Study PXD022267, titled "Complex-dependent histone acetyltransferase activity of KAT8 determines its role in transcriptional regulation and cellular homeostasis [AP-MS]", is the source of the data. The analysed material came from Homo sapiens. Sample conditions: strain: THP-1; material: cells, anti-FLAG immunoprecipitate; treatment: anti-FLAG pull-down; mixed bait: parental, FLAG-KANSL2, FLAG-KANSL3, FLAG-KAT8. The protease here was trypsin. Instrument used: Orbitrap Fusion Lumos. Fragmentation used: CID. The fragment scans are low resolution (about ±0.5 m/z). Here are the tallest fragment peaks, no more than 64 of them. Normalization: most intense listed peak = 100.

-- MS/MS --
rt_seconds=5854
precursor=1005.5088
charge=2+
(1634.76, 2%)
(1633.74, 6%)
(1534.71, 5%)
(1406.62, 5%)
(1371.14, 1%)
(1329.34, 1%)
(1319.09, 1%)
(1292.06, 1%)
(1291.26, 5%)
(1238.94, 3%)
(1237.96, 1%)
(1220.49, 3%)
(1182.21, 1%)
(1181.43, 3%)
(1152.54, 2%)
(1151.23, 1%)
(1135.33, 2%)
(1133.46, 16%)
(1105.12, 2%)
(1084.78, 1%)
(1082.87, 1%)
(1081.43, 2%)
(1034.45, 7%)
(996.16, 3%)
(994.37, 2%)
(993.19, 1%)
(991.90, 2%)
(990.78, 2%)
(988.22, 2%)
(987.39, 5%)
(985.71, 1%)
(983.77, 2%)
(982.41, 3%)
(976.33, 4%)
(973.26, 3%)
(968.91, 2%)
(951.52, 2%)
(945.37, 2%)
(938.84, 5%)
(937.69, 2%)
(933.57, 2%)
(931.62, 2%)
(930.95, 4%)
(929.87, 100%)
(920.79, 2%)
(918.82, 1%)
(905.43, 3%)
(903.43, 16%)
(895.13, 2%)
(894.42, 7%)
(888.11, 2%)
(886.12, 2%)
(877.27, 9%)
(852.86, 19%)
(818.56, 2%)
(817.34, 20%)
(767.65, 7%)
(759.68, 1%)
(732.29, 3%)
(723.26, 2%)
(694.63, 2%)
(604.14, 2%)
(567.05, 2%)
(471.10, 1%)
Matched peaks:
604.14	y7
877.27	y9 +SW
976.33	y10 +V
905.43	b6
1034.45	b7 +E
1133.46	b8 +V
1220.49	b9 +S
1406.62	b10 +W
1534.71	b12 +GA
1633.74	b13 +V
What it could be: {"[TMTpro]-ANTNSLEVSWGAVATAD": 0.99}
Modified residues: a TMTpro tag on the N-terminus; Formula: C80[13C]7H137N21[15N]2O31; Calculated mass: 2009.0026 Da; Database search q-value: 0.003; Taxon: Homo sapiens; Precursor neutral mass: 2009.003 Da; Cleavage: one end was not made by the enzyme